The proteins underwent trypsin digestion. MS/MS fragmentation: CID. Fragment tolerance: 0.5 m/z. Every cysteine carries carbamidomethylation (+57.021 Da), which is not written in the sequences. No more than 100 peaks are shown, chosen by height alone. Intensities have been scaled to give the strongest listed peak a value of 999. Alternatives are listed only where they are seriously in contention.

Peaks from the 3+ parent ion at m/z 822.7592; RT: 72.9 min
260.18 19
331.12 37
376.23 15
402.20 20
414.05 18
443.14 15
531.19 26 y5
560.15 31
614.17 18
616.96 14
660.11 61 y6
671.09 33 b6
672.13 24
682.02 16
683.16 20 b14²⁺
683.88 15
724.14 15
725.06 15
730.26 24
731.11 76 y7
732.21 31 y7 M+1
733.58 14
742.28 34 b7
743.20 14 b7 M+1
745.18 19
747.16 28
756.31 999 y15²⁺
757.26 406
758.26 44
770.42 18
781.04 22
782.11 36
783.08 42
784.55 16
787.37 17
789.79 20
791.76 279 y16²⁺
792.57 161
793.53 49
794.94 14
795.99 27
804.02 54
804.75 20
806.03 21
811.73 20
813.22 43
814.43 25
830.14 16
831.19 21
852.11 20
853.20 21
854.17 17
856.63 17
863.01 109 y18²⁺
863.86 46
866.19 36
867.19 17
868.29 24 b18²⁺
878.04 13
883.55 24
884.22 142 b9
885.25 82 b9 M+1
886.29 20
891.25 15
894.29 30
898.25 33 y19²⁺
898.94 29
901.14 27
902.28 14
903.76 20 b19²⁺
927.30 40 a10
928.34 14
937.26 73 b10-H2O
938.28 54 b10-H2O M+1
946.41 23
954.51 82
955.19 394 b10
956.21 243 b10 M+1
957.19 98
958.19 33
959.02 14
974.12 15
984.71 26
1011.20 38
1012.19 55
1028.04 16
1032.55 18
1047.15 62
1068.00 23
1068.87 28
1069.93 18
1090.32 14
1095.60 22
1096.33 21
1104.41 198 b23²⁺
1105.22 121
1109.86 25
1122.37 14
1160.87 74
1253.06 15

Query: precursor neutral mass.
2465.256 Da; that is (m/z − 1.00728) times 3.

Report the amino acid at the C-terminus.
The residue is lysine (K).

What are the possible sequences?
- ETIVEVAAAAPPSEAEAVAEEAALK 99%

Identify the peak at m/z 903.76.
The ion observed at m/z 903.76 is b19²⁺. It represents the first 19 residues (ETIVEVAAAAPPSEAEAVA), charge 2+.

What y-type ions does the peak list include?
y5, y6, y7, y15, y16, y18 and y19.